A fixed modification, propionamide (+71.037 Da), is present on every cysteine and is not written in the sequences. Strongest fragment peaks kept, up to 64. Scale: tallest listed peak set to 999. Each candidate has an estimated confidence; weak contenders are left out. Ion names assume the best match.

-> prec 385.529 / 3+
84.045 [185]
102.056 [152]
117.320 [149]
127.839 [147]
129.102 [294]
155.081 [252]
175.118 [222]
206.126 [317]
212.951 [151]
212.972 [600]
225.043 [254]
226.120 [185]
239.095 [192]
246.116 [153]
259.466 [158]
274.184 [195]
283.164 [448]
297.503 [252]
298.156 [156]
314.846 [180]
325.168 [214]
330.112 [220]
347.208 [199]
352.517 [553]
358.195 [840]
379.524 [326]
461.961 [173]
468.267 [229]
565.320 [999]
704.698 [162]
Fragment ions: 175.118 = y1, 274.184 = y2, 206.126 = y3++, 468.267 = y4, 565.320 = y5, 283.164 = y5++, 347.208 = y6++, 330.112 = b3-H2O, 102.056 = a1, 379.524 = precursor-H2O+++, 84.045 = imm E-H2O
Assignment: EAM[Oxidation]NKPGHVR
Est. probability: 99%
Molecular formula: C47H79N17O15S | Calculated mass: 1153.5662 Da | Matched intensity: 41% | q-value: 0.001 | Source protein: Dihydrofolate reductase (DHFR, P00376) | Position in protein: 124-133 | Order taken from the database: E1-N4

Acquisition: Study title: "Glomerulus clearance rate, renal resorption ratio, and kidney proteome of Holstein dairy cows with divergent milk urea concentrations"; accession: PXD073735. organism=Bos taurus. Experimental condition: strain: German Holstein; material: kidney cortex and medulla; medium: total mixed ration, 15% crude protein. Proteins were proteolysed with trypsin. Note that the instrument was Q Exactive HF.